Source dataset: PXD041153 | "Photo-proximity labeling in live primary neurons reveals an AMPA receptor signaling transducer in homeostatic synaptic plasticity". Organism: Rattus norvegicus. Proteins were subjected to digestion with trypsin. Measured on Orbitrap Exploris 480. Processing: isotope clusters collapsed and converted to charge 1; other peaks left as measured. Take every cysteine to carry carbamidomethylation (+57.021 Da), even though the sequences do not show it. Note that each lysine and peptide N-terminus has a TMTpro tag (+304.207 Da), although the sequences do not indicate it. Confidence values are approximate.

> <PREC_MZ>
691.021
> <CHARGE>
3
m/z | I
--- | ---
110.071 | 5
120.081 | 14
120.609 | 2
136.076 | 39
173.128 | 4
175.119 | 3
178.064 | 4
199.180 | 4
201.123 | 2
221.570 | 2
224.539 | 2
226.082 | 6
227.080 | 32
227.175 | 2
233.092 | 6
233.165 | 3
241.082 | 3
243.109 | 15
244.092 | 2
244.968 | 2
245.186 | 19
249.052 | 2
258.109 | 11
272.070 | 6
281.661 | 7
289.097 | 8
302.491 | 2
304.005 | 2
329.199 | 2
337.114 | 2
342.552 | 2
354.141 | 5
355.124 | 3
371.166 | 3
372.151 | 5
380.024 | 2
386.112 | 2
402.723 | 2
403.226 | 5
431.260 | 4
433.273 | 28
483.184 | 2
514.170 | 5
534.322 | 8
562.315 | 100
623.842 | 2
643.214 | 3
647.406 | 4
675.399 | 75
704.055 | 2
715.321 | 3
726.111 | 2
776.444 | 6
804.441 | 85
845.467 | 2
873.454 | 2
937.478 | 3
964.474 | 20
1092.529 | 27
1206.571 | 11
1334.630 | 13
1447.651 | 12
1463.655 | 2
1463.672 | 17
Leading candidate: QEIECQNQEYSLLL, probability 0.90
Mods: only the fixed ones
Calculated mass: 2070.0264 Da
Matched intensity: 74%
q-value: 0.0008
Protein match: Keratin, type I cytoskeletal 9 (KRT9, P35527)
Taxon: Homo sapiens
Observed mass: 2070.041 Da
Order not shown by the fragments: Y10-L12
Assigned peaks:
  136.08 imm(Y)
  173.13 int(SL-CO)
  201.12 int(SL)
  227.18 y2-H2O
  243.11 int(QN)
  245.19 y2
  258.11 int(QE)
  289.10 int(CQ)
  354.14 int(NQE-H2O)
  371.17 int(QNQ)
  372.15 int(NQE)
  433.27 b1
  534.32 a2
  562.32 b2
  647.41 a3
  675.40 b3
  776.44 a4
  804.44 b4
  964.47 b5
  1092.53 b6
  1206.57 b7
  1334.63 b8
  1463.67 b9